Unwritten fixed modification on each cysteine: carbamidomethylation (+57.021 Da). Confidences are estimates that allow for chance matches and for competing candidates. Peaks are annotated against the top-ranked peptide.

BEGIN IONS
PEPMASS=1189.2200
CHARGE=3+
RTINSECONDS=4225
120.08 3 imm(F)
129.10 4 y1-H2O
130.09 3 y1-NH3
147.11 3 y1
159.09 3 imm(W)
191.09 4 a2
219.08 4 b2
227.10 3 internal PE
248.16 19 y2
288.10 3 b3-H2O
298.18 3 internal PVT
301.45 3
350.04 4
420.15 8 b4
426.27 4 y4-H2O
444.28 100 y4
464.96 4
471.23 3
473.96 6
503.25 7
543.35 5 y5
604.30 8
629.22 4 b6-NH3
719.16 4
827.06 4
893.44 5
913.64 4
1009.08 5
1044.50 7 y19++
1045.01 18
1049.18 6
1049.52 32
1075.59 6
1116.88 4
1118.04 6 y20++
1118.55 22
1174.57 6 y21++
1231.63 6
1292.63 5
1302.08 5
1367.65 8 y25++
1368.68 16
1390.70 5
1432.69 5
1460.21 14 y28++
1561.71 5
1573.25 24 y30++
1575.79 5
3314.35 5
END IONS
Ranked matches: {"MSSNPEGGAGSELIFGGYDHSHFSGSLNWVPVTK at M+1": 0.85}
Calculated monoisotopic mass: 3563.6416 Da; Matched intensity: 54%; Backbone bonds with an ion: 11 of 33; Protein's organism: Homo sapiens

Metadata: Taxonomy: Homo sapiens. These are HCD spectra.